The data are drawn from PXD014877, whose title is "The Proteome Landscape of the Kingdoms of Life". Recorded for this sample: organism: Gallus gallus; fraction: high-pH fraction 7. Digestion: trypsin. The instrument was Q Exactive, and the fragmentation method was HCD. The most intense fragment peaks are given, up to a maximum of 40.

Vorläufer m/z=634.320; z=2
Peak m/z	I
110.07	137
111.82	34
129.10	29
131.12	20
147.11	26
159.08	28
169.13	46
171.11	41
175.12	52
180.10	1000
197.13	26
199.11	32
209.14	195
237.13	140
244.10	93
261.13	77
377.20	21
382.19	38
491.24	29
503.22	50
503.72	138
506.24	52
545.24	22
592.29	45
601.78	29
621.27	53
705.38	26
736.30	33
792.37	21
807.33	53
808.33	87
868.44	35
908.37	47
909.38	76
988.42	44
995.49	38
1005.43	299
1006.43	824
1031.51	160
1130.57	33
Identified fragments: 147.11 y1 +K | 491.24 y4 +GE[+57.0215]T | 592.29 y5 +T | 705.38 y6 +I | 868.44 y7 +Y | 1031.51 y8 +Y | 1130.57 y9 +V | 237.13 b2 +HV | 129.10 y1-H2O | 382.19 b3-H2O | 209.14 a2 | 110.07 imm(H)
Putative peptide: HVYYITGE[+57.0215]TK
Confidence: fair